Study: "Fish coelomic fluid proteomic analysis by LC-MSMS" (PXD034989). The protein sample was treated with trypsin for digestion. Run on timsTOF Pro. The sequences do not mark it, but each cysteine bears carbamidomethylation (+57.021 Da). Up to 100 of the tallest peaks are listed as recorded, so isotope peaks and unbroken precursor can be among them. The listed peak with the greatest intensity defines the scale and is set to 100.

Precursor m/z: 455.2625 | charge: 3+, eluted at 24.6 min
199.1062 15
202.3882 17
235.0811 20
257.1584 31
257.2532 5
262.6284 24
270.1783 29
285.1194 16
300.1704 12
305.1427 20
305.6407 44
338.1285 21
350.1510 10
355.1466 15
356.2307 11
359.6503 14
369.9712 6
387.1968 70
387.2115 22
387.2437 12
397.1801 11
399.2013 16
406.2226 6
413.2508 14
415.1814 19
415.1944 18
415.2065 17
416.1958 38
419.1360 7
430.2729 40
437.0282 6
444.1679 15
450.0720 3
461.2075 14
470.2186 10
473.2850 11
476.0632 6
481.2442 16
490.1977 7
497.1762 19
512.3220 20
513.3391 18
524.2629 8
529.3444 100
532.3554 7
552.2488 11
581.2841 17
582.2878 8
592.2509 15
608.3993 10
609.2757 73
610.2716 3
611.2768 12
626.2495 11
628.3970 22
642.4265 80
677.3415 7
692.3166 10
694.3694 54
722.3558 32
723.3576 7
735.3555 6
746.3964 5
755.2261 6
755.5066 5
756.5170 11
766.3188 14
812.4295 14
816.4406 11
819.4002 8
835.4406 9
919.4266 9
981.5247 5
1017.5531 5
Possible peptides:
- REEHGIIVGVVR	secure, 99%
Mods: none
Theoretical neutral mass: 1362.7732 Da
Precursor error: -5.5 ppm
Share of listed intensity explained: 45%
Bond coverage: 6 of 11
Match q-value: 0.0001
Residues the ladder does not order: R1-E3, G9-R12
Labelled peaks:
y2-NH3+ 257.1584
int. IVG 270.1783
b5++ 305.1427
y3-NH3+ 356.2307
a3+ 387.1968
b3-H2O+ 397.1801
y4-NH3+ 413.2508
b3+ 415.1944
y4+ 430.2729
y5-NH3+ 512.3220
y5+ 529.3444
b4+ 552.2488
b5-NH3+ 592.2509
b5+ 609.2757
y6+ 642.4265
b6+ 722.3558
b6+ M+1 723.3576
y7+ 755.5066
b7+ 835.4406